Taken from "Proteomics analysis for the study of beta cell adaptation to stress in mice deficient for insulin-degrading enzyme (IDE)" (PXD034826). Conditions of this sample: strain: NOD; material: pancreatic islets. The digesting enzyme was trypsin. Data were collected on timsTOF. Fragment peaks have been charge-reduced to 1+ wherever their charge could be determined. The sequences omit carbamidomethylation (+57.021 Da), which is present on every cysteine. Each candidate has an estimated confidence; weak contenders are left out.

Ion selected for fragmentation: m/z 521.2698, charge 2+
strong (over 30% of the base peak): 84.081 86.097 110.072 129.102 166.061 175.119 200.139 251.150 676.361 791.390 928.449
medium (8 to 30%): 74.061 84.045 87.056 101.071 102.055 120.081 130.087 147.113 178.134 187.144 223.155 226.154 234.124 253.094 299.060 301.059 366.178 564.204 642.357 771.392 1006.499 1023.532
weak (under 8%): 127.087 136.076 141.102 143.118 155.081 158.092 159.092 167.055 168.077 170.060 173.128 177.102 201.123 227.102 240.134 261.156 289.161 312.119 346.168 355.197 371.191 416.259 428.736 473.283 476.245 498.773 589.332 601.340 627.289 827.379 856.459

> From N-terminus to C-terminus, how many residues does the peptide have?
The peptide is 9 residues long.

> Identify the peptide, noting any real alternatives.
LHDSLATER
Assignment confidence: near certain
Other candidates: none found

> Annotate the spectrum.
175.12	y1
476.25	y4
589.33	y5
676.36	y6
791.39	y7
928.45	y8
251.15	b2
366.18	b3
158.09	y1-NH3
223.16	a2
173.13	internal SL-CO
201.12	internal SL
253.09	internal HD
74.06	imm T
84.05	imm E-H2O
86.10	imm L/I
102.06	imm E
110.07	imm H

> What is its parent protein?
Signal peptidase complex subunit 2 (Spcs2, Q9CYN2), residues 215 to 223.

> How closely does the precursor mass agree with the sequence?
Compared with the calculated m/z (521.2698), the error amounts to 0.0 ppm.